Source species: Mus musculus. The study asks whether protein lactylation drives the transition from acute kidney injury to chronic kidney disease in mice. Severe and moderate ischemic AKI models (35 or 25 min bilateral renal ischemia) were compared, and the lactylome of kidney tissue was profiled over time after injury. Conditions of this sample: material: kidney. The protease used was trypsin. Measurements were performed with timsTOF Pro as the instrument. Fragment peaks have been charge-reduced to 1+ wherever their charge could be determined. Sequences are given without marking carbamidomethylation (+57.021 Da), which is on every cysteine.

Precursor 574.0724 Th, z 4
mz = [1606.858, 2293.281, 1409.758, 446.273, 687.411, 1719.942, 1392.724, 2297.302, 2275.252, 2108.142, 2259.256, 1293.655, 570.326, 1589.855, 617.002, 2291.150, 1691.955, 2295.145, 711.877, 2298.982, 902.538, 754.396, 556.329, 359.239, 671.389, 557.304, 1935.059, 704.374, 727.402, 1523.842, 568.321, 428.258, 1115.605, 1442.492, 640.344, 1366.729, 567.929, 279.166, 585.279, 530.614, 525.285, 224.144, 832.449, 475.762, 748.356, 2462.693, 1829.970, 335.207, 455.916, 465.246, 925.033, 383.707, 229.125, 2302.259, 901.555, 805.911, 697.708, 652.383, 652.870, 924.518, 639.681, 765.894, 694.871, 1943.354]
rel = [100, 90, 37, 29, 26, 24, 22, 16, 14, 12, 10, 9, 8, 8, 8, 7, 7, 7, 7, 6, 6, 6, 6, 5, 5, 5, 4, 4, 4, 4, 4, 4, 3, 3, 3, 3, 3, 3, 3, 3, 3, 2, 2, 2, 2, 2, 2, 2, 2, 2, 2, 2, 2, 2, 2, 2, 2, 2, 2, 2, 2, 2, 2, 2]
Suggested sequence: LAYLHSHKDEVVK[hydroxyisobutyryl]IQSLAR
Confidence in the match: low
Measured neutral mass: 2292.260 Da
Assignments: 359.239 = y3 | 446.273 = y4 | 687.411 = y6 | 901.555 = y7 | 727.402 = y18³⁺ | 475.762 = b8²⁺ | 1293.655 = b11 | 1392.724 = b12 | 1606.858 = b13 | 1719.942 = b14 | 924.518 = b15²⁺ | 1935.059 = b16 | 428.258 = y4-H2O | 556.329 = y5-H2O | 557.304 = y5-NH3 | 335.207 = y6-H2O²⁺ | 1589.855 = b13-NH3 | 1829.970 = b15-H2O | 1691.955 = a14